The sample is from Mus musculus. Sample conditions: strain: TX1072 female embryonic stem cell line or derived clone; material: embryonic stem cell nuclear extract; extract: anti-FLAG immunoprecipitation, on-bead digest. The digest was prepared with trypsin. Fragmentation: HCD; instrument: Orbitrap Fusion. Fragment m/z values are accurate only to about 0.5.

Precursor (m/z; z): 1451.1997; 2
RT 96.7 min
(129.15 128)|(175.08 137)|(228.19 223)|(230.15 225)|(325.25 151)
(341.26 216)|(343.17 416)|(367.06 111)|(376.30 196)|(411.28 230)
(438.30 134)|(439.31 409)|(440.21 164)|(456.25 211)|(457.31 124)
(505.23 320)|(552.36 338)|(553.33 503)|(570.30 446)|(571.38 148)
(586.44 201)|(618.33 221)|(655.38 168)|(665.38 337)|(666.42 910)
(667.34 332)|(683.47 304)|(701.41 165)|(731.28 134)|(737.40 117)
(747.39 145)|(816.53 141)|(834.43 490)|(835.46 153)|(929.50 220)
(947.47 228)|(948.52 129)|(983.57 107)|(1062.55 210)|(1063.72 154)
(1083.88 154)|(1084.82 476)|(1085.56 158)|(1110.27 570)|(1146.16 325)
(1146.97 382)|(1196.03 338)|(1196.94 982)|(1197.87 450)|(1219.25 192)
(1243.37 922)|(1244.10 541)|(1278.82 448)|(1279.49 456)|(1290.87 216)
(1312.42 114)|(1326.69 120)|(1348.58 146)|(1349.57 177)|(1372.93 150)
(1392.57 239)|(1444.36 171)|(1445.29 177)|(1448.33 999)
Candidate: QTLINIPALNDSDSEVEDISEIESNR
Confidence in the match: 99%
Modifications: none | Elemental formula: C120H197N33O50 | Calculated mass: 2900.3887 Da | Precursor error: -1.3 ppm | Bond coverage: 13 of 25 | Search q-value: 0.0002 | Precursor neutral mass: 2900.385 Da
Explained peaks: 175.08 y1, 230.15 b2, 325.25 b3-H2O, 343.17 b3, 376.30 y3, 438.30 b4-H2O, 439.31 b4-NH3, 440.21 b4-NH3+i, 456.25 b4, 505.23 y4, 552.36 b5-H2O, 553.33 b5-NH3, 570.30 b5, 571.38 b5+i, 618.33 y5, 655.38 a6, 665.38 b6-H2O, 666.42 b6-NH3, 667.34 b6-NH3+i, 683.47 b6, 747.39 y6, 834.43 y7, 835.46 y7+i, 929.50 y8-H2O, 947.47 y8, 948.52 y8+i, 1062.55 y9, 1063.72 y9+i, 1110.27 y20²⁺